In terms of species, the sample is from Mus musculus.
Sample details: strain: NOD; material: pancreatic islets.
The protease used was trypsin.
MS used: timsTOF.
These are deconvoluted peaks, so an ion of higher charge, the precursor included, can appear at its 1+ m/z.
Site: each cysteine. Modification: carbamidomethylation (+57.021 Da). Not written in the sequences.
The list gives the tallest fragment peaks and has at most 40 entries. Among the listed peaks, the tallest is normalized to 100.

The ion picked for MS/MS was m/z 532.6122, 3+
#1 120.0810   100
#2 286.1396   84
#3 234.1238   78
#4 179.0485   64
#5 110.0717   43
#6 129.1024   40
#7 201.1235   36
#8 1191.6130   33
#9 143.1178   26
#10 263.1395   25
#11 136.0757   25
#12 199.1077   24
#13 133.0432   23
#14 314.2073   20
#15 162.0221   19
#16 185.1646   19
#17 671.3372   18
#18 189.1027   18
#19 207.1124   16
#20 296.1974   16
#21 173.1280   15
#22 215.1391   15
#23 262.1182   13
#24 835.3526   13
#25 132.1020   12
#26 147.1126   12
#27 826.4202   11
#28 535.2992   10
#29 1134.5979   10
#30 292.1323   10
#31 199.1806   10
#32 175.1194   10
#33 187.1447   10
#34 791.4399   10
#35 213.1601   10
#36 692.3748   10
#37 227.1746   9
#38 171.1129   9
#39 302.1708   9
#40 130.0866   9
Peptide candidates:
1) KDLEQGVVGAHGLLC, probability 0.90
Modifications: only the fixed ones
Precursor error: +0.7 ppm
Share of listed intensity explained: 23%
Taxon: Mus musculus
Observed mass: 1594.815 Da
Order taken from the database: K1-G6, V8-H11
Labelled peaks: imm H = 110.07, imm C(cam) = 133.04, y1 = 179.05, y2 = 292.13, b6 = 671.34, y8 = 826.42, b11 = 1134.60, b12 = 1191.61